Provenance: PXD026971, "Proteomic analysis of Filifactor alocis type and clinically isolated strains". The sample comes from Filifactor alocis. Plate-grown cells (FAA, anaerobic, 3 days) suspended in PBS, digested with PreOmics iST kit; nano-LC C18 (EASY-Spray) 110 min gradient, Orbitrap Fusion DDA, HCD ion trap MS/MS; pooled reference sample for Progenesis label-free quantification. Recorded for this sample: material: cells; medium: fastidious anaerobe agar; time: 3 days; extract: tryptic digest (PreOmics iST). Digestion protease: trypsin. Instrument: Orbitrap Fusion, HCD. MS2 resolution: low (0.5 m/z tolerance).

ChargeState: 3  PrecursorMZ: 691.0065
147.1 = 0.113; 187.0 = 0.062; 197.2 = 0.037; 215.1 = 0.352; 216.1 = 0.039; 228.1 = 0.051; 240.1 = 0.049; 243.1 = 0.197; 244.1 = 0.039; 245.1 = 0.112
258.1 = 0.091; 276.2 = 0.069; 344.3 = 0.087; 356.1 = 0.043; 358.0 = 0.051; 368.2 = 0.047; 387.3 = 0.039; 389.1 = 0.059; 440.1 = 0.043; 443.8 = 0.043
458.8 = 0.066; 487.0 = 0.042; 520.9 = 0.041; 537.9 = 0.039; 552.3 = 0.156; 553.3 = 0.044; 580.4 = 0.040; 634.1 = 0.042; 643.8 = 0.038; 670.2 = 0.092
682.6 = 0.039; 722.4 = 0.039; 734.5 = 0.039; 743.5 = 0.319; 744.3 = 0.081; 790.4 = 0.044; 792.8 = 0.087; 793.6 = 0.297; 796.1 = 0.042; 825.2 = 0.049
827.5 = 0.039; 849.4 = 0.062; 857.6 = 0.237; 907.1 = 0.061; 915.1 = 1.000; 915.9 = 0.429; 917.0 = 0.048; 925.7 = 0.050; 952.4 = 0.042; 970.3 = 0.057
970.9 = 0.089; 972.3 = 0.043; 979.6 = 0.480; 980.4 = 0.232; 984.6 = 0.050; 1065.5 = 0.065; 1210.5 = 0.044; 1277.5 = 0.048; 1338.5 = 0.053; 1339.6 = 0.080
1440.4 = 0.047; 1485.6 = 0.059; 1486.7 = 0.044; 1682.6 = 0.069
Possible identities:
  LEDEVFSWIREDYLEK, 99%
Modifications: none | Theoretical neutral mass: 2069.9946 Da | Share of listed intensity explained: 53% | Bond coverage: 11 of 15 | Source protein: DUF5301 domain-containing protein (HMPREF0389_00675, D6GPQ2) | Position in protein: 127-142 | Neutral mass: 2069.998 Da | Order not fixed by the main ion series: S7-W8, R10-D12, Y13-L14
Annotated peaks: {"y1": 147.1, "y2": 276.2, "y4": 552.3, "y7": 952.4, "y8": 1065.5, "y10^2": 670.2, "y11": 1485.6, "y11^2": 743.5, "y12^2": 792.8, "y13^2": 857.6, "y14^2": 915.1, "y15^2": 979.6, "b2": 243.1, "y2-H2O": 258.1, "y11-H2O^2": 734.5, "a2": 215.1, "y15-NH3^2 or y15-H2O^2": 970.9, "y4 isotope": 553.3, "y11 isotope": 1486.7}